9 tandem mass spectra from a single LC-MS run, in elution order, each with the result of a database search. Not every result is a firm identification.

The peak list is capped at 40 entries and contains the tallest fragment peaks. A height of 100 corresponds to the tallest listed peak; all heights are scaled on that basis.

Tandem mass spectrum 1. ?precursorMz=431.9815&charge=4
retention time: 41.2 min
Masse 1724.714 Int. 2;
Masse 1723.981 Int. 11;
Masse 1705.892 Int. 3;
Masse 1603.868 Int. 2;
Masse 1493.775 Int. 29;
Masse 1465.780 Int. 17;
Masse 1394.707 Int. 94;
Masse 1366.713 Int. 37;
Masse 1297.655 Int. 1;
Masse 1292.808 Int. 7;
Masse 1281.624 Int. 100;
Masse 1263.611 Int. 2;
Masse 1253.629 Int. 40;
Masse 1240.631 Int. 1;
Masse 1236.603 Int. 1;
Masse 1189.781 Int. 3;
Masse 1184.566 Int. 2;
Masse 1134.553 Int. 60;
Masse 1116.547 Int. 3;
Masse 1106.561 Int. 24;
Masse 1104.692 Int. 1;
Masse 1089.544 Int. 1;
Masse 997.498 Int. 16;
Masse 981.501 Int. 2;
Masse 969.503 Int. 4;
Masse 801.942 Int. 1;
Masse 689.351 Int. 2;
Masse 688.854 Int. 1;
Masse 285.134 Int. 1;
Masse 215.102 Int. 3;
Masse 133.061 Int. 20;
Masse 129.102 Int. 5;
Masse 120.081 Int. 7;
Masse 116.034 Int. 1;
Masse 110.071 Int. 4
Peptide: PKYREWHHFLVVN
Confidence in the match: 0.95
PTMs: none | Mass error: +1.3 ppm | Intensity explained: 91% | Precursor neutral mass: 1723.897 Da
Ions assigned: y1 +N (133.061) | b7 (997.498) | b8 +H (1134.553) | b9 +F (1281.624) | b10 +L (1394.707) | b11 +V (1493.775) | y1-NH3 (116.034) | y2-NH3 (215.102) | b8-H2O (1116.547) | b9-H2O (1263.611) | b10-H2O 2+ (688.854) | a7 (969.503) | a8 (1106.561) | a9 (1253.629) | a10 (1366.713) | a11 (1465.780) | internal-HF (285.134) | imm. H (110.071) | imm. F (120.081) | b10-H2O 2+ iso1 (689.351)

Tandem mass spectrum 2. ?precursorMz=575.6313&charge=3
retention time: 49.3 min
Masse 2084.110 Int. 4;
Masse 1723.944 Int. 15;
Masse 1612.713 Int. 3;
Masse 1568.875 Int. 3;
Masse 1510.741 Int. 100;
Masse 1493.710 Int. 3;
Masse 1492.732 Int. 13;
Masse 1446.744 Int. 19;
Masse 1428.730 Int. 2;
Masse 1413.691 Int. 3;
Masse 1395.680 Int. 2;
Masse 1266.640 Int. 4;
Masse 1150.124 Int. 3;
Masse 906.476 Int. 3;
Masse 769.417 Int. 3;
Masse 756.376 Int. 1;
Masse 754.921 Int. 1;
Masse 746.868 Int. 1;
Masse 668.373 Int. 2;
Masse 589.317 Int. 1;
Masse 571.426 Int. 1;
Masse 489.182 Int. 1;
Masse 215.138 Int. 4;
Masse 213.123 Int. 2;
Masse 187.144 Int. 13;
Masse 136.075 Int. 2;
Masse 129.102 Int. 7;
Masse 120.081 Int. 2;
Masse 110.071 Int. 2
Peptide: TLPM[+15.9949]FNVHTGERLPP
Confidence in the match: 0.99
PTMs: oxidation on M4 | Mass error: +0.3 ppm | Intensity explained: 78% | Precursor neutral mass: 1723.872 Da
Ions assigned: y2 +PP (213.123) | y6 (668.373) | y7 +T (769.417) | y8 +H (906.476) | y12 (1413.691) | y13 +P (1510.741) | b2 +TL (215.138) | y12-H2O (1395.680) | y13-CH4SO (1446.744) | y13-H2O (1492.732) | y13-NH3 (1493.710) | y13-H2O 2+ (746.868) | a2 (187.144) | imm. H (110.071) | imm. F (120.081)

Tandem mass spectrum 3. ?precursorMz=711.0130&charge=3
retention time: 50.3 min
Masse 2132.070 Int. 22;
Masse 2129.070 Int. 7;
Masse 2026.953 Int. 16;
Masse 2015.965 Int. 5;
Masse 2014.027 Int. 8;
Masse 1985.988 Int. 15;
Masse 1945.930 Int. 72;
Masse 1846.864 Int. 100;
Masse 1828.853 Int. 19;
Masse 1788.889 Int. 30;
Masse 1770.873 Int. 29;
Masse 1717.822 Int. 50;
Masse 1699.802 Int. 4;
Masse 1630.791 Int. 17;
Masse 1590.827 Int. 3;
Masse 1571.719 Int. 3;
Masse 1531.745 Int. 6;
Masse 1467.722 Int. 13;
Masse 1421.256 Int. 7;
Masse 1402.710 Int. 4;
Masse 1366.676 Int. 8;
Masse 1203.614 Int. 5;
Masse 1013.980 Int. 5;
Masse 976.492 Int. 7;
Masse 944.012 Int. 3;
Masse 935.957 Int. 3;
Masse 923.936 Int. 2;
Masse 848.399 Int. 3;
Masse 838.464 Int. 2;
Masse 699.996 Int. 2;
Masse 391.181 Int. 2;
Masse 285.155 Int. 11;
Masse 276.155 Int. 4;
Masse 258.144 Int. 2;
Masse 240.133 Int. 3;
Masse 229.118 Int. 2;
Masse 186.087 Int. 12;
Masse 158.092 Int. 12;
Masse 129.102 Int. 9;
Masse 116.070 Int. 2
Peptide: NAVESYTYNIKQTVEDEK
Confidence in the match: 0.99
PTMs: none | Mass error: +2.6 ppm | Intensity explained: 67% | Precursor neutral mass: 2130.017 Da
Ions assigned: y2 +EK (276.155) | y3 +D (391.181) | y7 (848.399) | y8 +K (976.492) | y10 +NI (1203.614) | y11 +Y (1366.676) | y12 +T (1467.722) | y13 +Y (1630.791) | y14 +S (1717.822) | y15 +E (1846.864) | y15 2+ (923.936) | y16 +V (1945.930) | b2 +NA (186.087) | b3 +V (285.155) | y1-H2O (129.102) | y2-H2O (258.144) | y14-H2O (1699.802) | y15-H2O (1828.853) | a2 (158.092) | internal-VE (229.118)

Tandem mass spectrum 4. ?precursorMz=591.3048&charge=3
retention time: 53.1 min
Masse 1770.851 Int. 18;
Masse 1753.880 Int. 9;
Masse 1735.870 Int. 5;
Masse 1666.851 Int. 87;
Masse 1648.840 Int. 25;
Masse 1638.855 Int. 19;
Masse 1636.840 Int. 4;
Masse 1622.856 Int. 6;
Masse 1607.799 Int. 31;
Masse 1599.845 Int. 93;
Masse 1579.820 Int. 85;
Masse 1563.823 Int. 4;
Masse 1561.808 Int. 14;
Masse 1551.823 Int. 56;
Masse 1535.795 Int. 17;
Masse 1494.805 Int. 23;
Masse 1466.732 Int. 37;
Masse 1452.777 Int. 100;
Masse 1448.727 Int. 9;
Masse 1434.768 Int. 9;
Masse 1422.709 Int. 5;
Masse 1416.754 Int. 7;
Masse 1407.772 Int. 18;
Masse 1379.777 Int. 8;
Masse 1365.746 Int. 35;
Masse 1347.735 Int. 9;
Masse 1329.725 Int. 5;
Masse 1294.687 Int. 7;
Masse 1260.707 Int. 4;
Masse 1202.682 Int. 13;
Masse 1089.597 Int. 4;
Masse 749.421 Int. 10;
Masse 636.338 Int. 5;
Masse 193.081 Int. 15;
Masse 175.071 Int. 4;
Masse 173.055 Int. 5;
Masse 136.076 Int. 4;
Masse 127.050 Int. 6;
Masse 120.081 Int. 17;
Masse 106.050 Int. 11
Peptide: GDFSYLRQERLTISS
Confidence in the match: 0.99
PTMs: none | Mass error: +1.4 ppm | Intensity explained: 77% | Precursor neutral mass: 1770.893 Da
Ions assigned: y1 +S (106.050) | y2 +S (193.081) | y9 (1089.597) | y10 +L (1202.682) | y11 +Y (1365.746) | y12 +S (1452.777) | y13 +F (1599.845) | b2 +GD (173.055) | b12 (1466.732) | b13 +I (1579.820) | b14 +S (1666.851) | y2-H2O (175.071) | y11-H2O (1347.735) | y12-H2O (1434.768) | b12-H2O (1448.727) | b13-H2O (1561.808) | b14-H2O (1648.840) | a13 (1551.823) | a14 (1638.855) | imm. F (120.081) | imm. Y (136.076)

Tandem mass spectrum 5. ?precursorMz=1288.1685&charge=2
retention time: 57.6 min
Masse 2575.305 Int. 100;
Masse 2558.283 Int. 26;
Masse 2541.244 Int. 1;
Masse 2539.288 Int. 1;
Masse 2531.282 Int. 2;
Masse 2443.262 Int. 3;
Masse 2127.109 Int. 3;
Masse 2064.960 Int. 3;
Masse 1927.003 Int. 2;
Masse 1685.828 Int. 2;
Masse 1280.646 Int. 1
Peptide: TTAYFLYQQQGRLDKLTVTSQN
Confidence in the match: 0.60
Precursor neutral mass: 2574.322 Da
Ions assigned: b14 (1685.828) | b16 +KL (1927.003) | b18 +TV (2127.109) | b21 +TSQ (2443.262) | precursor (2575.305)

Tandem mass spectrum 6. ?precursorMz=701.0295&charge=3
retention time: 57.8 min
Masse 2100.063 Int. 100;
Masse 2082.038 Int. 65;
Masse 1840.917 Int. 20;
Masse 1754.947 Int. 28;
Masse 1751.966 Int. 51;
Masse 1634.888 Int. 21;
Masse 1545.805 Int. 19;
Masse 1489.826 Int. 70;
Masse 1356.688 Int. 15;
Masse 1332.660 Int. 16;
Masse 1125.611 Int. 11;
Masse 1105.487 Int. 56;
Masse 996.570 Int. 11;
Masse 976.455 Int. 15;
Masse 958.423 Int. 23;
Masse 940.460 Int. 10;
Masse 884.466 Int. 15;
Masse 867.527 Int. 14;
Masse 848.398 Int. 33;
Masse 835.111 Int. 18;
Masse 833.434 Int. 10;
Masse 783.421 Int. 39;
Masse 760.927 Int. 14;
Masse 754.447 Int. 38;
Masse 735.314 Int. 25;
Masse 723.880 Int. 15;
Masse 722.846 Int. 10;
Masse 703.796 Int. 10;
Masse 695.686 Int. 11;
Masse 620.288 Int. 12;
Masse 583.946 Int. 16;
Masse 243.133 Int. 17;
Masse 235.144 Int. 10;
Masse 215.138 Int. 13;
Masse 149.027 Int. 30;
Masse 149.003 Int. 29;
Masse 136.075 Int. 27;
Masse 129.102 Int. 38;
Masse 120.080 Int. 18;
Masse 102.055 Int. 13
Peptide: LEAKIAQLEEQLDNETKE
Confidence in the match: 0.90
PTMs: none | Mass error: +3.8 ppm | Intensity explained: 22% | Precursor neutral mass: 2100.067 Da
Ions assigned: y5 (620.288) | y6 +D (735.314) | y7 +L (848.398) | y8 +Q (976.455) | b2 +LE (243.133) | b7 (754.447) | b8 +L (867.527) | b9 +E (996.570) | b10 +E (1125.611) | y16-H2O (1840.917) | a2 (215.138) | imm. E (102.055)
Another precursor seems to contribute: GPRPEEYEFLTPIEEAPK (3+, m/z 701.35): y7 (783.421) | y8 (884.466) | b8 (958.423) | b9 (1105.487)

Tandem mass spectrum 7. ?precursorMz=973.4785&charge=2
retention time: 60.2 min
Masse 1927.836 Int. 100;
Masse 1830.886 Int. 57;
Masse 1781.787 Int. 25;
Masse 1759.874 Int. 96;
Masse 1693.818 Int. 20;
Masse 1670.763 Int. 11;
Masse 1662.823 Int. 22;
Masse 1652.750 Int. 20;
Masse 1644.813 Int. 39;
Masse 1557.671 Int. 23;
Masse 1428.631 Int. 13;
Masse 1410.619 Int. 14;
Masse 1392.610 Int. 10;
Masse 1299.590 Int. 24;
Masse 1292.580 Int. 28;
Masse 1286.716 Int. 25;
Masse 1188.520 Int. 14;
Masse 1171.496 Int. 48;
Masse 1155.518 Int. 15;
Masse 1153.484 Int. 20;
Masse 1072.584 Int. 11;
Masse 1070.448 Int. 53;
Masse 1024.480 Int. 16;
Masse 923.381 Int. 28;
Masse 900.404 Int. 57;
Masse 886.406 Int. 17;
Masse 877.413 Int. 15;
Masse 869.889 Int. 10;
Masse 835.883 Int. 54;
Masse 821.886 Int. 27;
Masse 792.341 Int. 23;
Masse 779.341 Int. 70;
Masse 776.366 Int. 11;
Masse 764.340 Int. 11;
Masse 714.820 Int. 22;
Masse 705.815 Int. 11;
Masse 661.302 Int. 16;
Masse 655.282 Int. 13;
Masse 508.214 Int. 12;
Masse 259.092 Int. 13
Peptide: DAPPAYSELYRPSFVHP
Confidence in the match: 0.90
PTMs: none | Mass error: +2.8 ppm | Intensity explained: 21% | Precursor neutral mass: 1944.942 Da
Ions assigned: y14 (1662.823) | y15 +P (1759.874) | b15 (1693.818) | b16 +H (1830.886) | y14-H2O (1644.813)

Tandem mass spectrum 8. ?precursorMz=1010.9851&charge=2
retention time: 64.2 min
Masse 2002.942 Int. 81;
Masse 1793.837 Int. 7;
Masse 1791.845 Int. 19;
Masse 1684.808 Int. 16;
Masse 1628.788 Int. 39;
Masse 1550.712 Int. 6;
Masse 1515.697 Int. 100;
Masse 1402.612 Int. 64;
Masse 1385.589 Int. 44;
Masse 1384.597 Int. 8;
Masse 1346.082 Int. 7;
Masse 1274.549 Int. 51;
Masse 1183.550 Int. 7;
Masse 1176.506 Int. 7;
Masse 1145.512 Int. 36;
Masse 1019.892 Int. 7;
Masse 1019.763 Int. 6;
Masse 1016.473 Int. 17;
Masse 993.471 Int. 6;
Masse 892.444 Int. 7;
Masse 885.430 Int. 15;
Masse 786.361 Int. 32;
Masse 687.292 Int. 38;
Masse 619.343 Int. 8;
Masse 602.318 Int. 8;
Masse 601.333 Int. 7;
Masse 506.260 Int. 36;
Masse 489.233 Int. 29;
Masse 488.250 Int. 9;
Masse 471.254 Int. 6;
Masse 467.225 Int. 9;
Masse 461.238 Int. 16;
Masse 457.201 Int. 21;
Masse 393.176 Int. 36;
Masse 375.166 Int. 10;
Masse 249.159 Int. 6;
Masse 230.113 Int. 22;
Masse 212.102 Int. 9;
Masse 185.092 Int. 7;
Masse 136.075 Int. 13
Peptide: QTYIIQEEMVVTEHVSD
Confidence in the match: 0.99
PTMs: none | Mass error: +4.8 ppm | Intensity explained: 78% | Precursor neutral mass: 2019.956 Da
Ions assigned: y4 (457.201) | y6 +TE (687.292) | y7 +V (786.361) | y8 +V (885.430) | y9 +M (1016.473) | y10 +E (1145.512) | y11 +E (1274.549) | y12 +Q (1402.612) | y13 +I (1515.697) | y14 +I (1628.788) | y15 +Y (1791.845) | b2 +QT (230.113) | b3 +Y (393.176) | b4 +I (506.260) | b5 +I (619.343) | y12-H2O (1384.597) | y12-NH3 (1385.589) | b2-H2O (212.102) | b3-H2O (375.166) | b4-H2O (488.250) | b4-NH3 (489.233) | b5-H2O (601.333) | b5-NH3 (602.318) | internal-VTEH (467.225) | imm. Y (136.075)

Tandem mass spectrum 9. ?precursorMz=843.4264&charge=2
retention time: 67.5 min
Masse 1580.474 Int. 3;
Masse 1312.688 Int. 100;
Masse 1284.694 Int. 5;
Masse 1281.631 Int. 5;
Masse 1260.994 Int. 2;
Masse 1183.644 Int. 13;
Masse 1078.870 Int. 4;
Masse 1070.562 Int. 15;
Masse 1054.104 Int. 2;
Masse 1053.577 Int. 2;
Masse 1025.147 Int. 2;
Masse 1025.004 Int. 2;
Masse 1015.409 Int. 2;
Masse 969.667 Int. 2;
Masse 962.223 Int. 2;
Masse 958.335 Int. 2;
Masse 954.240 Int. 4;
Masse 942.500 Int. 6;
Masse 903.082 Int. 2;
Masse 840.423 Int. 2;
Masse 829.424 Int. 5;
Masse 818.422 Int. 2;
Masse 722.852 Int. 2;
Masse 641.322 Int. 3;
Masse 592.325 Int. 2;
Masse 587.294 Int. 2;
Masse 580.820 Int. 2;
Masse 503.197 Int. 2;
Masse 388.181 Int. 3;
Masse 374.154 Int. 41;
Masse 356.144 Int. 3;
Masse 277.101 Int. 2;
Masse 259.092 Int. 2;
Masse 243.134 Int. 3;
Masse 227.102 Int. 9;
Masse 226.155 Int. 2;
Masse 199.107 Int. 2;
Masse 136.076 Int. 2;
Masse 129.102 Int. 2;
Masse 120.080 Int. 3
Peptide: MDRALLELQLEPEE
Confidence in the match: 0.99
PTMs: none | Mass error: +2.4 ppm | Intensity explained: 78% | Precursor neutral mass: 1684.838 Da
Ions assigned: y2 +EE (277.101) | y3 +P (374.154) | y4 +E (503.197) | b5 (587.294) | b7 +LE (829.424) | b8 +L (942.500) | b9 +Q (1070.562) | b10 +L (1183.644) | b10 2+ (592.325) | b11 +E (1312.688) | y2-H2O (259.092) | y3-H2O (356.144) | a11 (1284.694) | internal-EP-CO (199.107) | internal-EP (227.102) | internal-LE (243.134)

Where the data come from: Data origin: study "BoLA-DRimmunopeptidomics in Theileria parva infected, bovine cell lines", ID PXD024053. The biological source of the sample is Bos taurus. Cell lysis, BoLA-I depletion then BoLA-DR immunoaffinity capture (ILA-21), acid elution, RP-HPLC fractionation with odd/even pooling; nanoLC-MS/MS on PepMap C18, HCD top20 on Orbitrap Fusion Lumos or Q Exactive HF-X. Protease digestion: not performed.